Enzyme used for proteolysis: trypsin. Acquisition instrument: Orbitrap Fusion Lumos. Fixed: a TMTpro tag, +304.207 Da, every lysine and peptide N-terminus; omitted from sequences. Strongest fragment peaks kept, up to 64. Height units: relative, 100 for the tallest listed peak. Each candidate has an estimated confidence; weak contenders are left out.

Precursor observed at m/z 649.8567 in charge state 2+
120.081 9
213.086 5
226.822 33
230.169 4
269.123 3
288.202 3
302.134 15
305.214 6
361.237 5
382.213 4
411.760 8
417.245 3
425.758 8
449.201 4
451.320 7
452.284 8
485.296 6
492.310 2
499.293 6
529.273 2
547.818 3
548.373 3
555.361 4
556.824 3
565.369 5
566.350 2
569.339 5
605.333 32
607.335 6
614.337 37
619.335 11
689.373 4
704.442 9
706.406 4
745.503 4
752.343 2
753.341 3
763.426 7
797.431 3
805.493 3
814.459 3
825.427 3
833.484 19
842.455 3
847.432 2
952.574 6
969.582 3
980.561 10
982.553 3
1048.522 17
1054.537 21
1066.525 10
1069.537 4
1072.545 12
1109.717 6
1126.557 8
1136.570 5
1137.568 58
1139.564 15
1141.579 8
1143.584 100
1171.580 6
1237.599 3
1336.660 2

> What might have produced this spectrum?
FIREFPDA
Assignment confidence: 98%

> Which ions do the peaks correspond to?
- immonium F, 120.081
- y3, 302.134
- intact tag, 305.214
- b4-17^2+, 417.245
- b4^2+, 425.758
- y4, 449.201
- b1, 452.284
- b5^2+, 499.293
- b6^2+, 547.818
- b2, 565.369
- b7^2+, 605.333
- b3-17, 704.442
- b4-17, 833.484
- y7, 847.432
- b5-17, 980.561

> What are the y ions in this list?
y3, y4 and y7.

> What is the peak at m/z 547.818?
That peak, m/z 547.818, is b6^2+: the first 6 residues (FIREFP), charge 2+.

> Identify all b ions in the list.
b1, b2, b4, b5, b6 and b7.

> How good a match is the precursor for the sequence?
Theory gives m/z 649.8568; the error is then -0.2 ppm.